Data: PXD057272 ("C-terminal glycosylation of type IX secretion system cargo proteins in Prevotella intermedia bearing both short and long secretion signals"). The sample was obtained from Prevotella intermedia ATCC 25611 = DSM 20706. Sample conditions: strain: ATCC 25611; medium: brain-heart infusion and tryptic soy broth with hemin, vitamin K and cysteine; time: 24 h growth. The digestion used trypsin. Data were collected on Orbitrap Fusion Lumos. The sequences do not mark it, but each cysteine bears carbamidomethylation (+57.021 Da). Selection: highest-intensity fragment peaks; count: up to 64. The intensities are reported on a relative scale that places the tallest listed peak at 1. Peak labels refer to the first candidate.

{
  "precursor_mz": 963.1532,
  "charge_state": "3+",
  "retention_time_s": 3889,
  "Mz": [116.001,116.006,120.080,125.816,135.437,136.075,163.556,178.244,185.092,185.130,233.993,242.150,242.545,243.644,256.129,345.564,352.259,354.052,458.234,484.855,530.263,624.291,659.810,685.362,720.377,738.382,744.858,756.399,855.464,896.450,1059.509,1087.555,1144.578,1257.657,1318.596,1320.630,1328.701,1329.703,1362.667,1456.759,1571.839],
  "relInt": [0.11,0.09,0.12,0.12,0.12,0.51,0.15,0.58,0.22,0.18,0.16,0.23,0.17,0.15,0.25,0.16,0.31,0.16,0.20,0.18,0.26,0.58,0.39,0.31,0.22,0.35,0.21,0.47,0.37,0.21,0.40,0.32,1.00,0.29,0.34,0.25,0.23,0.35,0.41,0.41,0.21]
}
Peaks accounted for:
136.08  imm. Y
185.09  b2
185.13  internal-AL
242.15  internal-GAL
256.13  b3
458.23  y4
685.36  y6
738.38  b9
756.40  y7
855.46  y8
896.45  b11
1059.51  b12
1087.56  y10
1144.58  y11
1257.66  y12
1318.60  b15
1328.70  y13
1329.70  y13 isotope
1362.67  b30-NH3++
1456.76  y15
First choice: SPAPGGGTISAYMGALGAALGTMVANLSSHK [0.90]; PSAPGGGTISAYMGALGAALGTMVANLSSHK [0.05]
These differ by one swap of neighbours.
PTMs: none | Elemental formula: C124H203N35O40S2 | Calculated mass: 2886.4368 Da | Intensity explained: 60% | Neutral mass: 2886.438 Da | Order taken from the database: S1-P2, P4-I9, S10-A11, M13-A15, G17-A18, T22-M23, N26-L27, S28-K31